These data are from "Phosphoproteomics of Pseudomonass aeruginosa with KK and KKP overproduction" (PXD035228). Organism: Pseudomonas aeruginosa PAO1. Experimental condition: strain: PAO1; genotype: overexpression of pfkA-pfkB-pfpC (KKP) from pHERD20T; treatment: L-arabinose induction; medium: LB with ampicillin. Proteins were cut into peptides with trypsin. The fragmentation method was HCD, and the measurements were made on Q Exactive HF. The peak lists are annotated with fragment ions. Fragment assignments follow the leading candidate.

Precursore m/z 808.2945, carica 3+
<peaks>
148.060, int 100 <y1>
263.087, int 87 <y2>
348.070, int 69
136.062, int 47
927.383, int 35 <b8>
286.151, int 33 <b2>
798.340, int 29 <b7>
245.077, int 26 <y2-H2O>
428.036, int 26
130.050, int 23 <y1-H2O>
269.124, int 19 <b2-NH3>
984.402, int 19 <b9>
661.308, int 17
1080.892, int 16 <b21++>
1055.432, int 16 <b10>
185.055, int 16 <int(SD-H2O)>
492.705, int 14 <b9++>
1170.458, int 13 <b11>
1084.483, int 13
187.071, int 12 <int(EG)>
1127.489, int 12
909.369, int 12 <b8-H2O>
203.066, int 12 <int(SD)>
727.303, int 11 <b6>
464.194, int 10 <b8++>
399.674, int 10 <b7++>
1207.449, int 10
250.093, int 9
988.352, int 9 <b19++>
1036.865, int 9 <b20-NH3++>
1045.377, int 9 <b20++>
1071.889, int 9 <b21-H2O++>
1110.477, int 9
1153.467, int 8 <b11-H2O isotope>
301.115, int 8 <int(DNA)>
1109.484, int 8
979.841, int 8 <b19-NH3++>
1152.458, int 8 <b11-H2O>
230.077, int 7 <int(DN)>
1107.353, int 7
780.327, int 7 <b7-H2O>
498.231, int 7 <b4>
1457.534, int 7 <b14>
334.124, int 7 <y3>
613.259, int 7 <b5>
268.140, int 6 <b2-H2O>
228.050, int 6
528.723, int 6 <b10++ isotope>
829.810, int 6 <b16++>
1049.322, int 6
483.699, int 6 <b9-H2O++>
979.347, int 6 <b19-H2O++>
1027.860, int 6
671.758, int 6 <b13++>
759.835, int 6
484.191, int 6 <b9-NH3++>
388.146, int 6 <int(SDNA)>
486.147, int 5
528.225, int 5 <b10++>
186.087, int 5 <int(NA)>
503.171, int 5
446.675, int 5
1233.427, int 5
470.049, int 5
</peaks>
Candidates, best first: {"ERPN[+0.9840]DNAEGADGDDNSDSDNADE": "95%"}
Monoisotopic mass: 2421.8549 Da; Mass error: +2.8 ppm; Bonds covered: 16 of 22; Taxon: Pseudomonas aeruginosa; Neutral mass: 2421.862 Da